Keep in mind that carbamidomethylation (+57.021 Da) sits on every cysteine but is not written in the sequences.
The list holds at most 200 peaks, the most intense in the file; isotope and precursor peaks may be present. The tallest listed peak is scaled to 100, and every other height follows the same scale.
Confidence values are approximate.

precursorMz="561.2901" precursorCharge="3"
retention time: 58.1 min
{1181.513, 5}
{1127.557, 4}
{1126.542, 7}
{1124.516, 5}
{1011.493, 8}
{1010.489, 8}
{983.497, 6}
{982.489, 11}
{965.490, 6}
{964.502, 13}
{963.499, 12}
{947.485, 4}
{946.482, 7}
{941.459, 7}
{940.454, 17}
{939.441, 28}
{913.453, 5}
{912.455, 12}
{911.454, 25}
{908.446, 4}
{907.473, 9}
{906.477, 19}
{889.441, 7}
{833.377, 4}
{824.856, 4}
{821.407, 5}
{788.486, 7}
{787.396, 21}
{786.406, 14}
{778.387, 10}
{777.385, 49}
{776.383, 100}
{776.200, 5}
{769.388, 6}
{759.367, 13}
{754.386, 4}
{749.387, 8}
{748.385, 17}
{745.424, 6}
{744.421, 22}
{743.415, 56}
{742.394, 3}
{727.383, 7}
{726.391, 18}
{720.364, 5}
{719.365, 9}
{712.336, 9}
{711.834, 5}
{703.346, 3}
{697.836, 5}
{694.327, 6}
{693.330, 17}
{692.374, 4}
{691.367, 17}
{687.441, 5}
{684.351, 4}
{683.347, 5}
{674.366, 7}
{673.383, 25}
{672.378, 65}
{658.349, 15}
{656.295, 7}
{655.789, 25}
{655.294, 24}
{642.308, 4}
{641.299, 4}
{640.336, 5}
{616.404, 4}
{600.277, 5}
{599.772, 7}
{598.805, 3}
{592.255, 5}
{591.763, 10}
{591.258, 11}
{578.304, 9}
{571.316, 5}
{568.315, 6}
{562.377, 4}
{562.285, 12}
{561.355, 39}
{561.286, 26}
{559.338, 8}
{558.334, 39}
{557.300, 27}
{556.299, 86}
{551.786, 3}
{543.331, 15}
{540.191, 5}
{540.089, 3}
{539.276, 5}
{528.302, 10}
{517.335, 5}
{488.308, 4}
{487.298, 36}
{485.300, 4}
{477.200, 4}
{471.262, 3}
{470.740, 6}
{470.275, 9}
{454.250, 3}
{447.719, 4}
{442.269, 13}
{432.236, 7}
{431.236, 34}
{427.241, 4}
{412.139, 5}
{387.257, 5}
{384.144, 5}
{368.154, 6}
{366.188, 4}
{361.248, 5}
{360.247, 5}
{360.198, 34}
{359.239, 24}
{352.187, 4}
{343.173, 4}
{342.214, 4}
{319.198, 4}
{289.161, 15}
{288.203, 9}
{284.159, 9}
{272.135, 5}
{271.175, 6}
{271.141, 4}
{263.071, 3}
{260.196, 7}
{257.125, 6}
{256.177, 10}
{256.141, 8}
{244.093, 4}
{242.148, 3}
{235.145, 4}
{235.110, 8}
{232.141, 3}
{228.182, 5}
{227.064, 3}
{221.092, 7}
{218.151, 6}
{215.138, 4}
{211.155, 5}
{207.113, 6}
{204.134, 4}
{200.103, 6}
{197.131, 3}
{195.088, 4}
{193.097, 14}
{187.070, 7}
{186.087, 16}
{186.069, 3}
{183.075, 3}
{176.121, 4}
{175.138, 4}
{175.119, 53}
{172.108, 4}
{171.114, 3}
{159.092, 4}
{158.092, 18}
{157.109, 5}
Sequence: RVWNYGYANAQAIR 99%
PTMs: none
Formula: C76H112N24O20
Theoretical neutral mass: 1680.8485 Da
Precursor mass error: -0.0 ppm
Explained intensity: 59%
Backbone bonds with an ion: 11 of 13
Protein match: Leucine--tRNA ligase (leuS, Q1LJ30)
Protein's organism: Cupriavidus metallidurans
Measured neutral mass: 1680.848 Da
Explained peaks:
- 157.109: y1-H2O
- 158.092: y1-NH3
- 159.092: immonium W
- 172.108: internal-AQ-CO
- 175.119: y1
- 176.121: y1 M+1
- 186.087: internal-AN
- 193.097: internal-YG-CO
- 200.103: internal-AQ
- 207.113: internal-YA-CO
- 221.092: internal-YG
- 228.182: a2
- 235.110: internal-YA
- 256.177: b2
- 257.125: internal-ANA
- 271.141: internal-AQA
- 271.175: y2-NH3
- 288.203: y2
- 342.214: y3-NH3
- 359.239: y3
- 470.275: y4-NH3
- 487.298: y4
- 528.302: a4
- 539.276: b4-NH3
- 556.299: b4
- 557.300: b4 M+1
- 558.334: y5
- 559.338: y5 M+1
- 561.286: precursor 3+
- 672.378: y6
- 673.383: y6 M+1
- 691.367: a5
- 692.374: a5 M+1
- 697.836: b12 2+
- 719.365: b5
- 720.364: b5 M+1
- 726.391: y7-NH3
- 743.415: y7
- 744.421: y7 M+1
- 745.424: y7 M+2
- 748.385: a6
- 749.387: a6 M+1
- 776.383: b6
- 777.385: b6 M+1
- 778.387: b6 M+2
- 906.477: y8
- 907.473: y8 M+1
- 911.454: a7
- 912.455: a7 M+1
- 913.453: a7 M+2
- 939.441: b7
- 946.482: y9-NH3
- 947.485: y9-NH3 M+1
- 963.499: y9
- 964.502: y9 M+1
- 982.489: a8
- 983.497: a8 M+1
- 1010.489: b8
- 1011.493: b8 M+1
- 1124.516: b9
Probably mixed in: GCGHQAADRVEQLQDFAAGGR [z=4] - y2 232.141, y3 289.161, y4 360.198, b4 412.139, y5 431.236, y6 578.304, y7 693.330, b11 1181.513

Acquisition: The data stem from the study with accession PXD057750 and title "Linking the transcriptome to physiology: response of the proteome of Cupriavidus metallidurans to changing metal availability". Species: Cupriavidus metallidurans CH34. Conditions of this sample: medium: Tris-buffered mineral salt medium with sodium gluconate. Peptides were generated by digestion with trypsin. The measurements used Orbitrap Exploris 480 as the mass spectrometer and HCD for fragmentation.